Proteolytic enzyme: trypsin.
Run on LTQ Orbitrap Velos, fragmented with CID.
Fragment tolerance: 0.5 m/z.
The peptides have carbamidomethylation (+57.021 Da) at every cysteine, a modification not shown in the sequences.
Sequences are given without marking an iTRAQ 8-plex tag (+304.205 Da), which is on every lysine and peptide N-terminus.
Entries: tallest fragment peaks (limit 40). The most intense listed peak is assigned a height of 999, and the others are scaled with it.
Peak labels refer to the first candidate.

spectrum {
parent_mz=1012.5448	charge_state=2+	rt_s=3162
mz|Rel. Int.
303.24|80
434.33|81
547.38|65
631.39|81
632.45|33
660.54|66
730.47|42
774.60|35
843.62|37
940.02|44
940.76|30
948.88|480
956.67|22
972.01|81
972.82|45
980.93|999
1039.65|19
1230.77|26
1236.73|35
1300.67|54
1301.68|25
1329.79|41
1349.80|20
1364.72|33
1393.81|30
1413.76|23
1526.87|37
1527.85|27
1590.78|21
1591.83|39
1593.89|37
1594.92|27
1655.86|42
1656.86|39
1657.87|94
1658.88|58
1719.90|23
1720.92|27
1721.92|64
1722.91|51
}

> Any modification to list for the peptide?
Yes, this peptide has oxidation on M5 and oxidation on M6.

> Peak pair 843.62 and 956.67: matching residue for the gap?
Measured gap 113.05 versus residue mass 113.08: a match to leucine or isoleucine (L/I).

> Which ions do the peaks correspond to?
y2 303.24, b1 434.33, b2 547.38, y5 631.39, b3 660.54, y6 730.47, b4 774.60, y7 843.62, y8 956.67, y11 1364.72, b9 1393.81, y13 1590.78, b12 1721.92, b12 iso1 1722.91

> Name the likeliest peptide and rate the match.
- ELINM[Oxidation]M[Oxidation]LLVNVDQR (prob. 99%)

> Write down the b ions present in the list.
b1, b2, b3, b4, b9 and b12.

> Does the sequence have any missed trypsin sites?
Zero missed sites.